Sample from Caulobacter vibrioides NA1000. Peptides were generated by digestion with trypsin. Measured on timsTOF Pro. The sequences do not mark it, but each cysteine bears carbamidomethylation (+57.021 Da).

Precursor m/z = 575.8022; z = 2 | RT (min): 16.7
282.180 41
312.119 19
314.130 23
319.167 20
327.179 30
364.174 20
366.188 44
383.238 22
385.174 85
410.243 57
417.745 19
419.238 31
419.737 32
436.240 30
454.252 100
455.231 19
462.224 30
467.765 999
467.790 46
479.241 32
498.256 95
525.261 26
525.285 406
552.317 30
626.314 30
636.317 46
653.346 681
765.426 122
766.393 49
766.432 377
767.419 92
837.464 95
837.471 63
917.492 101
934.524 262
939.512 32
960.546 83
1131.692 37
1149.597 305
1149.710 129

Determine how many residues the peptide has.
Its length is 11 residues.

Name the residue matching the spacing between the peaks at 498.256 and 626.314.
The interval measures 128.058 and matches glutamine (Q), residue mass 128.059.

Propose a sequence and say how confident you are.
TDPALQAAHAR
P(correct): 99%

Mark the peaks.
454.252 y4 | 525.285 y5 | 653.346 y6 | 327.179 y6^2 | 766.432 y7 | 837.471 y8 | 419.238 y8^2 | 934.524 y9 | 467.765 y9^2 | 314.130 b3 | 385.174 b4 | 498.256 b5 | 626.314 b6 | 366.188 y3-NH3 | 436.240 y4-H2O | 636.317 y6-NH3 | 917.492 y9-NH3 | 282.180 int PAL | 410.243 int PALQ | 552.317 int PALQAA | 419.737 y8^2+i

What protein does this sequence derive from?
Alkaline phosphatase (CCNA_00487, A0A0H3C5Z5), residues 220 to 230.

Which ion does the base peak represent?
At m/z 467.765: y9^2, corresponding to the last 9 residues (PALQAAHAR), charge 2+.

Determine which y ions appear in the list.
y4, y5, y6, y7, y8 and y9.

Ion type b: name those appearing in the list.
b3, b4, b5 and b6.